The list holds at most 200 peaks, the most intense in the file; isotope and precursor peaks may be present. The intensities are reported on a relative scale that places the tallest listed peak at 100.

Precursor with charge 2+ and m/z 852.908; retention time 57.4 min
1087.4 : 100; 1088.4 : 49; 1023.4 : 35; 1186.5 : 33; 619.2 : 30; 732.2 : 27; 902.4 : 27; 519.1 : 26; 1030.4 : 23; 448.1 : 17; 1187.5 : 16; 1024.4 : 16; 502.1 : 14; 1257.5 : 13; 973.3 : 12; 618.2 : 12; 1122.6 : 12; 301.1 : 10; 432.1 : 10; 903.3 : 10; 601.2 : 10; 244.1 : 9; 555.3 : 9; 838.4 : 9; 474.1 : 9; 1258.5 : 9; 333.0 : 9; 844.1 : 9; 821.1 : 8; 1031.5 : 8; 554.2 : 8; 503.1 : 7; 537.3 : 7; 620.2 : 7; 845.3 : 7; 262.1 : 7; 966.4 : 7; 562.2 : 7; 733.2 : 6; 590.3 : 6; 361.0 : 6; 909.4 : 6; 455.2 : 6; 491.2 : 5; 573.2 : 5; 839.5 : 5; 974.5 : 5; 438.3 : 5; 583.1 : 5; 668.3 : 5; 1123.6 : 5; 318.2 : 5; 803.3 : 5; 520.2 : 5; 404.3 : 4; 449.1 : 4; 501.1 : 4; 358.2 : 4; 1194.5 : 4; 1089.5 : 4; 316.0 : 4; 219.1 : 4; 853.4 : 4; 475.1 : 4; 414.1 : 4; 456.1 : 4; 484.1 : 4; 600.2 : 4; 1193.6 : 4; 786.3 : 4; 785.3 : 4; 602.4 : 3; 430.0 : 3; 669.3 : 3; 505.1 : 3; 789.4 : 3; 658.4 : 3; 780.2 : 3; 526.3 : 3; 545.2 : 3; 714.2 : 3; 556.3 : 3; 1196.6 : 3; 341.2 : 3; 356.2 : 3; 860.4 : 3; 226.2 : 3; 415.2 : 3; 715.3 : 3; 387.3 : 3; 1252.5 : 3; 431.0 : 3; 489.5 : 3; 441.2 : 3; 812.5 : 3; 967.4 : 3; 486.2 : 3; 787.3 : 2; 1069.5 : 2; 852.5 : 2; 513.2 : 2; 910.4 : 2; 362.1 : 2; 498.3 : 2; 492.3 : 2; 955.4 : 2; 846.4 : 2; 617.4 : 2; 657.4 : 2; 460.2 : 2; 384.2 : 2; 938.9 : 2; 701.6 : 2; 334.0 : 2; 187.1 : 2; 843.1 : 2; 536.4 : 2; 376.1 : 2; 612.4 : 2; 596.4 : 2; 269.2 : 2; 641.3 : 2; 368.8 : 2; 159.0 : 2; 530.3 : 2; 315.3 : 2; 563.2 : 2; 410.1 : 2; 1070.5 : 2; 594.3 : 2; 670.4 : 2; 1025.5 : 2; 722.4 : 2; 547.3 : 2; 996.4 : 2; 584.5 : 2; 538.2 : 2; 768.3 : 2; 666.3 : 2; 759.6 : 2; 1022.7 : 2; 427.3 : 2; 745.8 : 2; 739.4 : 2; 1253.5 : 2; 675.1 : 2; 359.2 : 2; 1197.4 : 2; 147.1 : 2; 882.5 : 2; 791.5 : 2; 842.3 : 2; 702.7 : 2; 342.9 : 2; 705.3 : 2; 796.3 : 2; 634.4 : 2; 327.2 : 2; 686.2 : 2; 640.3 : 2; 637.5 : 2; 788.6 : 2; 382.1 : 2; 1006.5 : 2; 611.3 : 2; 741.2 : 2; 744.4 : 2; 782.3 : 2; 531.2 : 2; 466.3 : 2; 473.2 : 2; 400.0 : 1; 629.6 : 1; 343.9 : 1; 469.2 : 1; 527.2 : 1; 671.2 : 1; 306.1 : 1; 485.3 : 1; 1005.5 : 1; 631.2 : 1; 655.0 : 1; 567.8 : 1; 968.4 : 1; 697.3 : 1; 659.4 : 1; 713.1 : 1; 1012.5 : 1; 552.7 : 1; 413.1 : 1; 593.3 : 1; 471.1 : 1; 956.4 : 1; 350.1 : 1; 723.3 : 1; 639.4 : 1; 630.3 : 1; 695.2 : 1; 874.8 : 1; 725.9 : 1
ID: DANM(ox)AVGGAGILGGM(ox)NPK [confident, 99%]
Backbone bonds with an ion: 13 of 17; Source protein: Glutaconyl-CoA decarboxylase subunit alpha (gcdA, D6GTN3); Protein's organism: Filifactor alocis; Measured neutral mass: 1703.801 Da
Peaks accounted for: b2+ 187.1, y2+ 244.1, b3+ 301.1, y3+ 358.2, b4-H2O+ 430.0, b4+ 448.1, b4+ 13C 449.1, b5-H2O+ 501.1, b5-NH3+ 502.1, y4+ 505.1, b5+ 519.1, b5+ 13C 520.2, y5+ 562.2, y5+ 13C 563.2, b6-H2O+ 600.2, b6-NH3+ or y6-H2O+ 601.2, b6+ 618.2, y6+ 619.2, y6+ 13C 620.2, b8+ or y7+ 732.2, b9-H2O+ 785.3, b9-NH3+ 786.3, b9+ 803.3, precursor-H2O++ 844.1, y8+ 845.3, y8+ 13C 846.4, y9+ 902.4, y9+ 13C 903.3, b11+ or y10+ 973.3, y11+ 1030.4, y11+ 13C 1031.5, y12+ 1087.4, y12+ 13C 1088.4, y13+ 1186.5, y13+ 13C 1187.5, y14+ 1257.5, y14+ 13C 1258.5

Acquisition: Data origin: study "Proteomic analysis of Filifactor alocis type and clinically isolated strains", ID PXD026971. Species of origin: Filifactor alocis. Digestion: trypsin. Spectra were recorded on Orbitrap Fusion using HCD fragmentation. MS2 resolution: low (0.5 m/z tolerance).